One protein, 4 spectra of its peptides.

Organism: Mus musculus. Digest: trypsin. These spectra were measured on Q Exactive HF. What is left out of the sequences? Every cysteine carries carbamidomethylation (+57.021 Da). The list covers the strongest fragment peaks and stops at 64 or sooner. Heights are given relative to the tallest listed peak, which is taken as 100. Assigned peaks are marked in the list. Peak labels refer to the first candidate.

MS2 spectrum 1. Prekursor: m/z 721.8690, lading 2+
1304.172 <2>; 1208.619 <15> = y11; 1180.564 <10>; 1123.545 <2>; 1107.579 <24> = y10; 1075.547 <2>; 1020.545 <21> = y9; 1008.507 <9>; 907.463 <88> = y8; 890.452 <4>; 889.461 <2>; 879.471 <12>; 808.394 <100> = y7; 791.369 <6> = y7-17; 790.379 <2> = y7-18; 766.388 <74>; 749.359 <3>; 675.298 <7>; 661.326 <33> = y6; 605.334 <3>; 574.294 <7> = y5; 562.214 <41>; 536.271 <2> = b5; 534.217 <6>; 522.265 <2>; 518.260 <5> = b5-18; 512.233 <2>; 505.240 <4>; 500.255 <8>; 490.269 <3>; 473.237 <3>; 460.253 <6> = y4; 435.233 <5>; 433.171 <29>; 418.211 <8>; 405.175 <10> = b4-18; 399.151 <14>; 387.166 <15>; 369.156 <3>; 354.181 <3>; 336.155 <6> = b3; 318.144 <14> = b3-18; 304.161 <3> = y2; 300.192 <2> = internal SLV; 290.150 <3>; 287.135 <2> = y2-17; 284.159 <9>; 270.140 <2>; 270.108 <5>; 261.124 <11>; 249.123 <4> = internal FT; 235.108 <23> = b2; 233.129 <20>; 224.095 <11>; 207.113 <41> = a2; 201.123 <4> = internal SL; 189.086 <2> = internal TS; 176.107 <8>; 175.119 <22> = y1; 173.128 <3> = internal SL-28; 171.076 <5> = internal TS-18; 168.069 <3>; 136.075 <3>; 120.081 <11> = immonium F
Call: SFTSLVFSNGVER
Est. probability: 0.99
Lower-ranked matches: n/a

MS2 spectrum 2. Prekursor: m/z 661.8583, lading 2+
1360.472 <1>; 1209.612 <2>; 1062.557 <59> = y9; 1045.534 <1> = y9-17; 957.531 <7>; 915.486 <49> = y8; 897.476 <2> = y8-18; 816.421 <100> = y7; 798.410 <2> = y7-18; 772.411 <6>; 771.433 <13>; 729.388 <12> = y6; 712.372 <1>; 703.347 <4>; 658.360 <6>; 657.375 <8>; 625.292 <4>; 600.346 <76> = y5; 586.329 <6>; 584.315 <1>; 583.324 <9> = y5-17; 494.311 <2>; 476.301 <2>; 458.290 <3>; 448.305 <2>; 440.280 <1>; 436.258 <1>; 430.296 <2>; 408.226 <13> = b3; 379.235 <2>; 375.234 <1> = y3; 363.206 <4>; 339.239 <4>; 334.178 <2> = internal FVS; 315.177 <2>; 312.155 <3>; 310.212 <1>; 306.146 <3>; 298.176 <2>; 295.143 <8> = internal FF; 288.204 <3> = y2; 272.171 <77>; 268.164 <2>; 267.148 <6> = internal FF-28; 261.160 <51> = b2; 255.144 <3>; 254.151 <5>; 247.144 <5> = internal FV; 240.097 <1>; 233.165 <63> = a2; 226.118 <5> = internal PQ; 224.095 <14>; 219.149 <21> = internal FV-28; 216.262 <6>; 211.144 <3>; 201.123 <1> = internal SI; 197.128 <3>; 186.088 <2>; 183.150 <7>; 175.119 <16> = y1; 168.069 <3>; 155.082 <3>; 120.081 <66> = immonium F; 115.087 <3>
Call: LFFVSEPQSIR
Est. probability: 0.99
Lower-ranked matches: n/a

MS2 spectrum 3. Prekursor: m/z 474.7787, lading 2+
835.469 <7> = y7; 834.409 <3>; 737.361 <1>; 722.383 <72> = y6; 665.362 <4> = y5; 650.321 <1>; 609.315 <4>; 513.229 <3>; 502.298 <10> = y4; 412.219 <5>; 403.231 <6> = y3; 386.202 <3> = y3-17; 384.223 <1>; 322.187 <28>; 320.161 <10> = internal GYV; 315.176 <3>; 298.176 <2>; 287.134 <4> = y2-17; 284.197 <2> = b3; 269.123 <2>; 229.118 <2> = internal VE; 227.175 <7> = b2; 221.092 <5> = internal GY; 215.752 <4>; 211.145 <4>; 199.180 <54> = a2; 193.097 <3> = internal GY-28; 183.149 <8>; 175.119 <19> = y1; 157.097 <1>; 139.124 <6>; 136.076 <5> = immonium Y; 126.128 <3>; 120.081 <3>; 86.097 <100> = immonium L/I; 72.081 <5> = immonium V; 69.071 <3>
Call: IIGYVVER
Est. probability: 0.99
Lower-ranked matches: n/a

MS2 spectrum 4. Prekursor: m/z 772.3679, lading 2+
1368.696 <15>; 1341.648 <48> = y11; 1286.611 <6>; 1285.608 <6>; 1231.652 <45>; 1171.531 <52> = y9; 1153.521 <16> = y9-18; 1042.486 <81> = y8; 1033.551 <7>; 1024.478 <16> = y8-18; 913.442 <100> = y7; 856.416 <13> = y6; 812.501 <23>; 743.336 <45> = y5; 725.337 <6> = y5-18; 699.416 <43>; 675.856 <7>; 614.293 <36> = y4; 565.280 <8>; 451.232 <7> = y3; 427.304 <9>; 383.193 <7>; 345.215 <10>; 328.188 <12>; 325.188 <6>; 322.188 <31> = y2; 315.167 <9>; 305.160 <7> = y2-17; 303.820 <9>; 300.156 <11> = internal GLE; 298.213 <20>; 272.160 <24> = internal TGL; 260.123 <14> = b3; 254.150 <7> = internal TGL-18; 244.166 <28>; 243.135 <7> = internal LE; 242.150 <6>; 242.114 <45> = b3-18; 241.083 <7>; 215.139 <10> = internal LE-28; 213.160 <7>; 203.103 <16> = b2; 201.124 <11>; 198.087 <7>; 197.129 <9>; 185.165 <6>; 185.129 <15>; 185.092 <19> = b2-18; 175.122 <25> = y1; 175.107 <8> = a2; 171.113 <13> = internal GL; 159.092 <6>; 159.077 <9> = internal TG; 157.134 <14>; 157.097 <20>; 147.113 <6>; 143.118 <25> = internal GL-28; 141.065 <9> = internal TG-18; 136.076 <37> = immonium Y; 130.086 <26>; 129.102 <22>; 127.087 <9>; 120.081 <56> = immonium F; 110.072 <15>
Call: TTGLEEGIEYEFR
Est. probability: 0.99
Lower-ranked matches: n/a

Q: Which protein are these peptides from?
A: Titin (Ttn, A2ASS6).